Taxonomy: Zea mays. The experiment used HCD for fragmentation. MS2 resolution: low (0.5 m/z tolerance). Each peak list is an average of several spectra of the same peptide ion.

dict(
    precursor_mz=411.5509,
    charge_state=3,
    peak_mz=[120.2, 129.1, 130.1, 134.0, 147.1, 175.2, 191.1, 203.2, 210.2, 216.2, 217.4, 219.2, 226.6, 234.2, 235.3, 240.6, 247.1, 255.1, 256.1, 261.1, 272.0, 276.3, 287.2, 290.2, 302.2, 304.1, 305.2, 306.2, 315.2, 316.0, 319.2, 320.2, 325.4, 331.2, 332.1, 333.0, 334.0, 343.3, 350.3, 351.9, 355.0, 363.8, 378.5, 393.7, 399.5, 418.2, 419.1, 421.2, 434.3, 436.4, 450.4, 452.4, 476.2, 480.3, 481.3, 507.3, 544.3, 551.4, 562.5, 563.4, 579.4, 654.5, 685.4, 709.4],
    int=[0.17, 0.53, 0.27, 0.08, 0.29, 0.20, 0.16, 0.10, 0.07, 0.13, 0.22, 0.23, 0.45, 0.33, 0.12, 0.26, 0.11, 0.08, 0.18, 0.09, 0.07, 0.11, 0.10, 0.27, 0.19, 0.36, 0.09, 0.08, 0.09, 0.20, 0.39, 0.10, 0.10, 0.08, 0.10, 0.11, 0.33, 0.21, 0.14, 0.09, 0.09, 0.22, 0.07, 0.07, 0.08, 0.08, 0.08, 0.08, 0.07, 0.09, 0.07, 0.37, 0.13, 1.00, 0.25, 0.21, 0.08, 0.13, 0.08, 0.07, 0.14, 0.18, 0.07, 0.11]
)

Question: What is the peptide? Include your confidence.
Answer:
1. RVSHVFASDSK [99%]

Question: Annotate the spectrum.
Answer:
* 120.2 = immonium F
* 129.1 = y1-H2O or a1
* 147.1 = y1
* 216.2 = y2-H2O
* 234.2 = y2
* 290.2 = b5++
* 331.2 = y3-H2O
* 334.0 = b9+++
* 343.3 = b3
* 363.8 = b6++
* 399.5 = b7++
* 418.2 = y4-H2O
* 436.4 = y4
* 480.3 = b4
* 481.3 = b4 iso1
* 507.3 = y5
* 579.4 = b5

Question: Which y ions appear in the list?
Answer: y1, y2, y4 and y5.